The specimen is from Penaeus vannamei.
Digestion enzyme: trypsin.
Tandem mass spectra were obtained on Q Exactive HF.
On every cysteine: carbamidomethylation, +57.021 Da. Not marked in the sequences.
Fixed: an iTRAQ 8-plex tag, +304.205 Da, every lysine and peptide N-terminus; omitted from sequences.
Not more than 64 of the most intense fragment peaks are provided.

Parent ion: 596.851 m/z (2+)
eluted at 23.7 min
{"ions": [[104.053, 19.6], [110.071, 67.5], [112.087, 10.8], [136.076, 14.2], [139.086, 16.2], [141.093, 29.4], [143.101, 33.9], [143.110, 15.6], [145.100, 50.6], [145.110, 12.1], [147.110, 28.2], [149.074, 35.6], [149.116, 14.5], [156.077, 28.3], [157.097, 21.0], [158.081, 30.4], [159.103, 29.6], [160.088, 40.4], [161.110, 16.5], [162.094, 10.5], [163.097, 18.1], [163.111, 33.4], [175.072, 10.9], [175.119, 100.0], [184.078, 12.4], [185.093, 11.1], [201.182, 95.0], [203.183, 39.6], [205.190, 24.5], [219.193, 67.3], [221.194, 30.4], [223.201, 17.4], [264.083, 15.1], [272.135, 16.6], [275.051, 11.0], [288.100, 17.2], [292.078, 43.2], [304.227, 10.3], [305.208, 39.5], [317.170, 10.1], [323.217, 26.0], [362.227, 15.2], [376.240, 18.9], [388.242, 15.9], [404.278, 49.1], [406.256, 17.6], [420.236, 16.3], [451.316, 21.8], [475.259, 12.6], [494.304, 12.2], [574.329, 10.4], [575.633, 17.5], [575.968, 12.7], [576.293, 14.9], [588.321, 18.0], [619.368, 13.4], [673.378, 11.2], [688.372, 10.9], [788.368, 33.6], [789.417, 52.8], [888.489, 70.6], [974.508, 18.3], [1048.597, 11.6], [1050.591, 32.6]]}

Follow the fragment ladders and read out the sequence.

The neutral mass of the precursor (m/z 596.851, 2+) is 1191.687 Da.

y-ion ladder, read starting at the C-terminus, from H2O plus a proton (19.018):
y1 175.119: +156.101 = R
y(n) 475.259: +300.140 = a gap, perhaps H + Y, or N + W
y(n) 574.329: +99.070 = V
y(n) 688.372: +114.043 = N
y(n) 789.417: +101.045 = T
Whole peptide (MH+) minus the last y ion: 403.28 = V with the terminal +304.21

b ions: N-terminus first, starting mass one proton (1.007):
b1 404.278: +403.271 = V with the terminal +304.21
b3 619.368: +215.090 = a gap, perhaps N + T, or Q + S

Sequence with mass gaps: VTNV[300.140 Da]R.

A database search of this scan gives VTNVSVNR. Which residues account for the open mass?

- SVN: calculated 300.143, observed 300.140
Total: 1191.688 Da calculated, 1191.687 Da from the precursor.

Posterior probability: 98%
Annotated peaks: 112.09 R-NH3 immonium; 175.12 y(1); 272.14 y(2)-NH3; 305.21 intact tag; 404.28 b(1); 475.26 y(4); 574.33 y(5); 619.37 b(3); 688.37 y(6); 789.42 y(7)